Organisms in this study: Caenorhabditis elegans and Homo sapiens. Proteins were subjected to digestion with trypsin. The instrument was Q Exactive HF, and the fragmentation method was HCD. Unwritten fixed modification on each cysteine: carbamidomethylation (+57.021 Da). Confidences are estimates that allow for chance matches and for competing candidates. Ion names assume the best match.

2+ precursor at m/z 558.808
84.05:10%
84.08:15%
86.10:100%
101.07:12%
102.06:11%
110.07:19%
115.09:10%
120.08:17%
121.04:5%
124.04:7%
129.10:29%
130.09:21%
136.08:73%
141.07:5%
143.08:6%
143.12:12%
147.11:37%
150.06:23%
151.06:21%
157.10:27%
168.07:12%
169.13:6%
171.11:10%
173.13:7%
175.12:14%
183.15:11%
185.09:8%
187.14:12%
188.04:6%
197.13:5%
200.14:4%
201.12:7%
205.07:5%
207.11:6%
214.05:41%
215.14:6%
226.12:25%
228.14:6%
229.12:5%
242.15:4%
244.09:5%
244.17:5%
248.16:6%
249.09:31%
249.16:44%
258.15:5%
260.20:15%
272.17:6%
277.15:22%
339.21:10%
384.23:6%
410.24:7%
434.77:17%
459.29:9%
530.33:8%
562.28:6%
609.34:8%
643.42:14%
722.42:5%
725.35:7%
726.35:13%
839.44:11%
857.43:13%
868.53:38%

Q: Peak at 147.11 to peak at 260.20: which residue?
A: It works out to 113.09, which fits leucine or isoleucine (L/I) (residue mass 113.08).

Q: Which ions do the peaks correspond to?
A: 147.11 y1, 260.20 y2, 459.29 y4, 530.33 y5, 643.42 y6, 868.53 y8, 434.77 y8 2+, 249.09 b2, 129.10 y1-H2O, 130.09 y1-NH3, 185.09 b2-CH4SO, 339.21 PQL internal, 384.23 QLAA internal, 410.24 PQLA internal, 609.34 PQLAAQ internal, 84.05 immonium Q-NH3, 84.08 immonium K-NH3, 86.10 immonium L/I, 101.07 immonium Q

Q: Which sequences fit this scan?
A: TM(ox)PQLAAQLK
Match probability: 99%

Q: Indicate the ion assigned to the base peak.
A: That's immonium L/I at m/z 86.10, in other words the immonium ion of leucine or isoleucine.

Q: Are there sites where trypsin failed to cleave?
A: No, none.

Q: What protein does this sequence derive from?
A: ATP-dependent 6-phosphofructokinase 1 (pfk-1.1, Q9TZL8, Caenorhabditis elegans), residues 512 to 521.

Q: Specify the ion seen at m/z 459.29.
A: The signal at m/z 459.29 is annotated y4: the last 4 residues (AQLK), charge 1+.